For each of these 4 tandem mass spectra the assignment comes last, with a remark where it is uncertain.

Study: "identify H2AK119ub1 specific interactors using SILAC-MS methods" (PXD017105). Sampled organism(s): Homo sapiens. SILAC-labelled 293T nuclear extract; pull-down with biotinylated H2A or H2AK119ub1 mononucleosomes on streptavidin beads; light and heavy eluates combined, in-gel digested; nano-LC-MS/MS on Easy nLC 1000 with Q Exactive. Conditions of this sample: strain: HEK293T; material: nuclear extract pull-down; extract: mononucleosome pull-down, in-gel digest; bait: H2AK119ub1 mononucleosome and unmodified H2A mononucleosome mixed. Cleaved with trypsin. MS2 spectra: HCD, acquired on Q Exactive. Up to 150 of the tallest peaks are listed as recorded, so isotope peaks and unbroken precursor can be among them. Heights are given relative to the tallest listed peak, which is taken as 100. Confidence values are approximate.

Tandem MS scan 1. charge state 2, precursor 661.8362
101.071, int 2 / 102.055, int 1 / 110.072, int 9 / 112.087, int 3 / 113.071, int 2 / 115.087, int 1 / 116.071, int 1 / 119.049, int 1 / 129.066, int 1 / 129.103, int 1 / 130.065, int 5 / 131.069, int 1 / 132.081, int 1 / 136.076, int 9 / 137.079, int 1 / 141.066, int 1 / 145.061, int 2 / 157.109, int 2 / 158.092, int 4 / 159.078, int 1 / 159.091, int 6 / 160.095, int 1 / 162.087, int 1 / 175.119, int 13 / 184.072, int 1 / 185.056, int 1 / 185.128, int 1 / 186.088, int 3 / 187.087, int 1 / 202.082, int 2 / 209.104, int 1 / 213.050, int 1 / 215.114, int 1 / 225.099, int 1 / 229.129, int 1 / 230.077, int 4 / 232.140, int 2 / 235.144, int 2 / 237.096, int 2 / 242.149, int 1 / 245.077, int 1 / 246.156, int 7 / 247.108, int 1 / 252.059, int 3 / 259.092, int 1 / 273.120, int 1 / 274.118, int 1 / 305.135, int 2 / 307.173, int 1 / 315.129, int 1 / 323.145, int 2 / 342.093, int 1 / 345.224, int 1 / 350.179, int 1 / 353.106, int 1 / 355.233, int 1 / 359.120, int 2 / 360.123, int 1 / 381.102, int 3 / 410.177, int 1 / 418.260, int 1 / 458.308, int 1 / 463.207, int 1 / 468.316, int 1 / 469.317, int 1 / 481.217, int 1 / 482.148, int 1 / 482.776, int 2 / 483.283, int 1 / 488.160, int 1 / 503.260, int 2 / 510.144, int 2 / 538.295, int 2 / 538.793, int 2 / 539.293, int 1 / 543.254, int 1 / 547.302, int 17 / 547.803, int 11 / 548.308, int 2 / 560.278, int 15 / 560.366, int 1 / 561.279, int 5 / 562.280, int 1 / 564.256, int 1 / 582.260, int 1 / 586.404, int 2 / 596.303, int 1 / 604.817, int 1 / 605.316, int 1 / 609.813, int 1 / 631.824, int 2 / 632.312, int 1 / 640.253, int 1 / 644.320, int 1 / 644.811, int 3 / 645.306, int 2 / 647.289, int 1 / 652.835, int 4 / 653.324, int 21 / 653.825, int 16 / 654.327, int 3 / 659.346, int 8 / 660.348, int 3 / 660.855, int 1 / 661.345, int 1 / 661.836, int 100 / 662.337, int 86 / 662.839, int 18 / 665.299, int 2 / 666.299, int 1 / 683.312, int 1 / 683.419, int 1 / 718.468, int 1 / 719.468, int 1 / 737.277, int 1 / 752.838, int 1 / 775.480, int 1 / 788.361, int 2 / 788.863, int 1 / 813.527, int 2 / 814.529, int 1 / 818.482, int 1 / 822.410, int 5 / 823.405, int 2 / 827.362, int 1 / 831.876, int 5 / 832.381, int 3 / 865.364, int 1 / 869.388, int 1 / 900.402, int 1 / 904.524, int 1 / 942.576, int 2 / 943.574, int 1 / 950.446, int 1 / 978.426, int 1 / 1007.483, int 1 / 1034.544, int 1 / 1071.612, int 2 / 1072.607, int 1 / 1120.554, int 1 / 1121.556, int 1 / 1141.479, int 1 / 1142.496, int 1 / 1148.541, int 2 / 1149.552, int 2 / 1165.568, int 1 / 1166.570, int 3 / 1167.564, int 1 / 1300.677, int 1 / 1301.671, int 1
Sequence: NDEELNKLLGR with a sodium ion in place of a proton (+21.982 Da); the site is not settled - 90%
Identified fragments:
102.055 immonium E
112.087 immonium R-NH3
157.109 y1-H2O
158.092 y1-NH3
175.119 y1
215.114 y2-NH3
232.140 y2
252.059 b2
345.224 y3
353.106 a3
381.102 b3
458.308 y4
469.317 internal LNKL
481.217 b8-NH3^2+
482.148 a4
510.144 b4
586.404 y5
596.303 y10-NH3^2+
604.817 y10^2+
605.316 y10^2+ iso1
652.835 p-H2O^2+
653.324 p-NH3^2+
653.825 p-NH3^2+ iso1
654.327 p-NH3^2+ iso2
661.836 p^2+
662.337 p^2+ iso1
662.839 p^2+ iso2
683.419 y6-NH3
737.277 b6
813.527 y7
814.529 y7 iso1
865.364 b7
942.576 y8
943.574 y8 iso1
1071.612 y9
1072.607 y9 iso1

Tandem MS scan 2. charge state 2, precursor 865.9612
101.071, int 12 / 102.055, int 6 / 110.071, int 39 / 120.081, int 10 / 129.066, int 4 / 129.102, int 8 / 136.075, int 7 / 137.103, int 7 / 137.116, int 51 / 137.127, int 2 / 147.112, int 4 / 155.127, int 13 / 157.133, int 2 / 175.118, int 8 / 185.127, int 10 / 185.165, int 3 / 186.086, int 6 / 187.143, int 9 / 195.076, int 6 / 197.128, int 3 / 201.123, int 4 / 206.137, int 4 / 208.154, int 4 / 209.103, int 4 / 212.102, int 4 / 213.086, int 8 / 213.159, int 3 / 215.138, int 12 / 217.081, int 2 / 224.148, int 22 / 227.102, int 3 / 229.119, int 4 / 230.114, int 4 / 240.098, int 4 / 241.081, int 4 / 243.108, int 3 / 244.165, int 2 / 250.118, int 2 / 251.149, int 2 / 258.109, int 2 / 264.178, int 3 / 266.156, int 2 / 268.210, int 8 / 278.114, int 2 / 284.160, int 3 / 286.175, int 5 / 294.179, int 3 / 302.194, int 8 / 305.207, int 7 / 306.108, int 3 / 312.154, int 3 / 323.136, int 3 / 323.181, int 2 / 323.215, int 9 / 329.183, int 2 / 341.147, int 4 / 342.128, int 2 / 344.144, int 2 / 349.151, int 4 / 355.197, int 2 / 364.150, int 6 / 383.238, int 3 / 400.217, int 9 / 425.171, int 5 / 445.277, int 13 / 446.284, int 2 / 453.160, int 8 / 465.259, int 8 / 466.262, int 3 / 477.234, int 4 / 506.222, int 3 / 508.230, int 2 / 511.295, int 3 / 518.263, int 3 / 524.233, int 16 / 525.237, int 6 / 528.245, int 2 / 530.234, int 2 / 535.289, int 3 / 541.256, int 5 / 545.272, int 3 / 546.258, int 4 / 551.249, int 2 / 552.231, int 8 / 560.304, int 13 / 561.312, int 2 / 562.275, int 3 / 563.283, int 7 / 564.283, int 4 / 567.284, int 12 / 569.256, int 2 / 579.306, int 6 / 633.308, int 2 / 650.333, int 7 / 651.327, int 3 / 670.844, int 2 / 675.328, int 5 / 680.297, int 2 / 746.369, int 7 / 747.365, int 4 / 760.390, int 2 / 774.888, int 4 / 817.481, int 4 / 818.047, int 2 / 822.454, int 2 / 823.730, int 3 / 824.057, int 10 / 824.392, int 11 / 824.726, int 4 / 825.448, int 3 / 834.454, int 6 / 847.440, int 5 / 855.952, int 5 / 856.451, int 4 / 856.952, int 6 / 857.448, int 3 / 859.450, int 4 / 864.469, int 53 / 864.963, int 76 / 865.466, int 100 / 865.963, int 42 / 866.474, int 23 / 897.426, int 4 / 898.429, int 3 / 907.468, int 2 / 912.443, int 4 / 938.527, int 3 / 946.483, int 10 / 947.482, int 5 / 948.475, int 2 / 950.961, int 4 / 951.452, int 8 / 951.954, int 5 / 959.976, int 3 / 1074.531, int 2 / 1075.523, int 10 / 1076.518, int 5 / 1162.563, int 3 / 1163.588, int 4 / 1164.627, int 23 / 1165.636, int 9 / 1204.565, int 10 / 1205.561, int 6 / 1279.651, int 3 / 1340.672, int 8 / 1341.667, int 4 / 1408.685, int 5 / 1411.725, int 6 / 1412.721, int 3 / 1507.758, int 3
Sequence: SK[+8.0142]VEDPEINSIQDIK[+8.0142] - 99%
Share of listed intensity explained: 19%
Residues whose order the peaks leave open: P6-E7, N9-I11
Identified fragments:
101.071 immonium Q
102.055 immonium E
137.116 y1-H2O
155.127 y1
206.137 b2-H2O
224.148 b2
268.210 y2
305.207 b3-H2O
323.215 b3
383.238 y3
511.295 y4
545.272 b10-H2O^2+
567.284 b5
822.454 y14^2+
825.448 y7
856.952 p-H2O^2+
857.448 p-H2O^2+ iso1
938.527 y8
1164.627 y10
1165.636 y10 iso1
1279.651 y11
1408.685 y12
1507.758 y13

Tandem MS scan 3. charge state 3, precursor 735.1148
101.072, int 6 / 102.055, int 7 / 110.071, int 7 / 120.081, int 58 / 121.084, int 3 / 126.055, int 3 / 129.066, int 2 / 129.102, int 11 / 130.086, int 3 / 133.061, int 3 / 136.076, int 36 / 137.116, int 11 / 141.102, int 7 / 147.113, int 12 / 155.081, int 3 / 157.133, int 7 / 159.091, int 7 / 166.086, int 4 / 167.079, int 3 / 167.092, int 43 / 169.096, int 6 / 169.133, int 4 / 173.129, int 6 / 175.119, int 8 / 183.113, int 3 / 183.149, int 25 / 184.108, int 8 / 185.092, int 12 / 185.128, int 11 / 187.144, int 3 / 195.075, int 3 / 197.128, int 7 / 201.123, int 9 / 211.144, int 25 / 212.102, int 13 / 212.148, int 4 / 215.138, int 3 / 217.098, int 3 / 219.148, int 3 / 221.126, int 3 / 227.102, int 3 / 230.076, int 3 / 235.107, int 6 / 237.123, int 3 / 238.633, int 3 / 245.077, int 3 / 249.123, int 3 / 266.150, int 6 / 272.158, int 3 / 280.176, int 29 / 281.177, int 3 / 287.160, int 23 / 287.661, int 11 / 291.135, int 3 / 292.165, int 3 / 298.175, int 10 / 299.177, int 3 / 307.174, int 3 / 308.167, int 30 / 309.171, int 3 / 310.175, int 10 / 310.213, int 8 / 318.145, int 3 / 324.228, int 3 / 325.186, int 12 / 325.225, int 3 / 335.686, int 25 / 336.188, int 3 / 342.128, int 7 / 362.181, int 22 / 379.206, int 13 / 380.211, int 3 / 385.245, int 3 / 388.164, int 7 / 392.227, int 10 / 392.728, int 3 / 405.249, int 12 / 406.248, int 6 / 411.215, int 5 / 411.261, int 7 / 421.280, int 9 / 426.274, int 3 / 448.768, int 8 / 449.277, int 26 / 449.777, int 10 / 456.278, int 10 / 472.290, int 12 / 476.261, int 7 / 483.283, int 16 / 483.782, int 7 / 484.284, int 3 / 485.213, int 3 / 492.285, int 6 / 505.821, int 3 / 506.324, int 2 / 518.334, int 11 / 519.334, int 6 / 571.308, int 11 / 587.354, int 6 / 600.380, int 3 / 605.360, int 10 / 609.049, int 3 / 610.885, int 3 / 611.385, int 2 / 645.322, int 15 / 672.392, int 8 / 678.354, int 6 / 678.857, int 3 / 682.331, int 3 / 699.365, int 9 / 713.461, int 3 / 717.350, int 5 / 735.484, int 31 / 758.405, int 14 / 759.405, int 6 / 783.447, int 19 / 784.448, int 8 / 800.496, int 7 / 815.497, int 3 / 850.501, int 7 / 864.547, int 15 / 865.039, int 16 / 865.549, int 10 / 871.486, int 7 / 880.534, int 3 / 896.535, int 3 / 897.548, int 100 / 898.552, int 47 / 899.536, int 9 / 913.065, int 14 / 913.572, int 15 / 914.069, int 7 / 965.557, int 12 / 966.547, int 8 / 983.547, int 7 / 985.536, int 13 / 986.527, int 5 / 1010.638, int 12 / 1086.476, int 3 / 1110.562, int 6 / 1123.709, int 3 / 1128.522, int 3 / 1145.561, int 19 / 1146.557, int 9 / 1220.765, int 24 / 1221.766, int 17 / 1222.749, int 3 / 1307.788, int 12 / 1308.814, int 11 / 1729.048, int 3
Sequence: H[+57.0215]LAPPPLLSPLLPSIKPTVR - 60% or [+57.0215]-HLAPPPLLSPLLPSIKPTVR - 15%
Positional isomers that this scan does not fully resolve.
Identified fragments, assuming the first:
110.071 immonium H
141.102 internal AP-CO
157.133 internal LA-CO
167.079 internal SP-H2O
167.092 a1
169.096 internal AP
173.129 internal LS-CO
175.119 y1
183.113 internal LS-H2O
183.149 internal PL-CO
185.092 internal SP
185.128 internal LA
201.123 internal LS
211.144 internal PL
212.148 internal PL iso1
238.633 b4^2+
266.150 internal APP
280.176 a2
281.177 a2 iso1
287.160 b5^2+
287.661 b5^2+ iso1
292.165 internal PPP
298.175 internal LSP
299.177 internal LSP iso1
308.167 b2
309.171 b2 iso1
324.228 internal PLL
335.686 b6^2+
336.188 b6^2+ iso1
379.206 b3
380.211 b3 iso1
392.227 b7^2+
392.728 b7^2+ iso1
405.249 internal PPPL
406.248 internal PPPL iso1
411.261 internal PLLS
421.280 internal PPLL
448.768 b8^2+
449.277 y8^2+
449.777 y8^2+ iso1
472.290 y4
476.261 b4
483.283 b9-H2O^2+
483.782 b9-H2O^2+ iso1
484.284 b9-H2O^2+ iso2
492.285 b9^2+
505.821 y9^2+
506.324 y9^2+ iso1
518.334 internal PPPLL
519.334 internal PPPLL iso1
600.380 y5
605.360 internal PPPLLS
609.049 y17^3+
610.885 y11^2+
611.385 y11^2+ iso1
713.461 y6
783.447 b7
784.448 b7 iso1
800.496 y7
864.547 y16^2+
880.534 y8-NH3
896.535 b8
897.548 y8
898.552 y8 iso1
913.065 y17^2+
913.572 y17^2+ iso1
914.069 y17^2+ iso2
965.557 b9-H2O
1010.638 y9
1123.709 y10
1220.765 y11
1221.766 y11 iso1
1307.788 y12

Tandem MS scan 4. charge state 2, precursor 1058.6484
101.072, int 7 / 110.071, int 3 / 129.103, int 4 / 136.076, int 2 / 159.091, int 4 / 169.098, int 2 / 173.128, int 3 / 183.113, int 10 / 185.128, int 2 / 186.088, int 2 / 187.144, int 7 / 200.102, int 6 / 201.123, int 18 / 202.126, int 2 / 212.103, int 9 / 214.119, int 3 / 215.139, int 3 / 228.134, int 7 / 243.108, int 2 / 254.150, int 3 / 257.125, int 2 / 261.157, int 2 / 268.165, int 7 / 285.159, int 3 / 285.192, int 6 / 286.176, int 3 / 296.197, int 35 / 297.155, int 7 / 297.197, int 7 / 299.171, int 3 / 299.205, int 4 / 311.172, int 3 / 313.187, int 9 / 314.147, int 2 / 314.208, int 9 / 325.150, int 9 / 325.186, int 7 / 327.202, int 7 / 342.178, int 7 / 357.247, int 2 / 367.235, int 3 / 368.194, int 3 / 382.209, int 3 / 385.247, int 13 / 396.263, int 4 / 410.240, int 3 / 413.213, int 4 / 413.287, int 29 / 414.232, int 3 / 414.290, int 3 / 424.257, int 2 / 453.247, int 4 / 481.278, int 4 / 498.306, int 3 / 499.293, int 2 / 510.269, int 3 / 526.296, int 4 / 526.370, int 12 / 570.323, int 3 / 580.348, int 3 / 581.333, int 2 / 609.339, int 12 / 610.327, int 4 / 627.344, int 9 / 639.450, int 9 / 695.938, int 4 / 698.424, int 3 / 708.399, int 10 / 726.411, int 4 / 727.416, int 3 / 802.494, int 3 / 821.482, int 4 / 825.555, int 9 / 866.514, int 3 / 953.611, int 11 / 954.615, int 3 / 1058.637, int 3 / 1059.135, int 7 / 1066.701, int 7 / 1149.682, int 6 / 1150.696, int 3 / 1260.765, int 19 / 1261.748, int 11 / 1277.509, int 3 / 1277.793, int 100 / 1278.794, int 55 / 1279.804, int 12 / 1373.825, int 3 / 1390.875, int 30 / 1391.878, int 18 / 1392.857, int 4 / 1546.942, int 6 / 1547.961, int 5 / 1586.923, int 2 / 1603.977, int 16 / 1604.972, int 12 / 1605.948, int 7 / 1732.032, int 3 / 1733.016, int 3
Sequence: VTIAQGGVLPNIQAVLLPK[+57.0215]K - 70%
Identified fragments:
101.072 immonium Q
129.103 y1-H2O
173.128 a2
183.113 b2-H2O
185.128 internal IA
186.088 internal QG
187.144 internal TI-CO
200.102 internal AQ
201.123 b2
202.126 b2 iso1
212.103 internal PN
214.119 internal GGV
215.139 internal TI
228.134 internal NI
243.108 internal QGG
257.125 internal AQG
268.165 internal TIA-H2O
286.176 internal TIA
296.197 b3-H2O
297.197 b3-H2O iso1
299.171 internal QAV
313.187 internal IAQ
314.147 internal AQGG
314.208 b3
325.186 internal LPN
327.202 internal GGVL
342.178 internal QGGV
357.247 a4
367.235 b4-H2O
385.247 b4
414.232 internal TIAQ
424.257 internal VLPN
453.247 internal PNIQ
570.323 b6
609.339 b7-H2O
610.327 b7-NH3
627.344 b7
695.938 y12^2+
708.399 b8-H2O
726.411 b8
727.416 b8 iso1
802.494 y15^2+
821.482 b9-H2O
825.555 y7
866.514 y16^2+
953.611 y8
954.615 y8 iso1
1058.637 p^2+
1059.135 p^2+ iso1
1066.701 y9
1260.765 y11-NH3
1277.793 y11
1278.794 y11 iso1
1279.804 y11 iso2
1373.825 y12-NH3
1390.875 y12
1391.878 y12 iso1
1546.942 y14
1603.977 y15
1604.972 y15 iso1
1732.032 y16